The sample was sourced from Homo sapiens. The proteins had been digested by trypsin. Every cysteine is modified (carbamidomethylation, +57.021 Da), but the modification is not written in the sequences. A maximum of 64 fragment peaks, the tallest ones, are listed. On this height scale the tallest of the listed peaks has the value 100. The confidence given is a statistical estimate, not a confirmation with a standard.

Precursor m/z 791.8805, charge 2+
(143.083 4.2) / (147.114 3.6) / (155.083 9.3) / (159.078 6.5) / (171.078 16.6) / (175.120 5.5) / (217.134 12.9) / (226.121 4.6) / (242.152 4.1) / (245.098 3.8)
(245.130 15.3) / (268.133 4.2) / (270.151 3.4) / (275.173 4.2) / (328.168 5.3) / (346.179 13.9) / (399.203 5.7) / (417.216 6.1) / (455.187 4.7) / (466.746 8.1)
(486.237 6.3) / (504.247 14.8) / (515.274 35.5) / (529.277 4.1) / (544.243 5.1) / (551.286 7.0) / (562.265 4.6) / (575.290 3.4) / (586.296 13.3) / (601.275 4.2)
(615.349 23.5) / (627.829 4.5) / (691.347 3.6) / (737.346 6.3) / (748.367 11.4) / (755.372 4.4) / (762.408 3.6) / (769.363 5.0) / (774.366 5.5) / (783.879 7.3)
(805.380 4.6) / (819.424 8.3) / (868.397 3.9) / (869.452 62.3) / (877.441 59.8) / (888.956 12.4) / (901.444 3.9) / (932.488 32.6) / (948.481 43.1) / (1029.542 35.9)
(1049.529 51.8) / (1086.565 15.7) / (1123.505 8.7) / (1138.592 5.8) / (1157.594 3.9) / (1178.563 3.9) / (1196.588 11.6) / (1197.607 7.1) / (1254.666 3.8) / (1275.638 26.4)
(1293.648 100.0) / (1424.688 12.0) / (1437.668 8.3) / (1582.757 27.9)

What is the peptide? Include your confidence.
SAMPFTASPASSTTAR
Est. probability: 99%

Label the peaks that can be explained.
- 159.078: b2
- 175.120: y1
- 328.168: internal PFT-H2O
- 346.179: internal PFT
- 417.216: internal PFTA
- 504.247: internal PFTAS
- 748.367: y15++
- 877.441: y9
- 948.481: y10
- 1049.529: y11
- 1196.588: y12
- 1275.638: y13-H2O
- 1293.648: y13
- 1424.688: y14
- 1582.757: parent

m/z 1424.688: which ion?
The peak at m/z 1424.688 is y14: the last 14 residues (MPFTASPASSTTAR), charge 1+.

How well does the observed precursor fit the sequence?
The theoretical m/z is 791.8801, which gives an error of +0.5 ppm.

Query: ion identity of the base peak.
Identity of m/z 1293.648: y13 - the last 13 residues (PFTASPASSTTAR), charge 1+.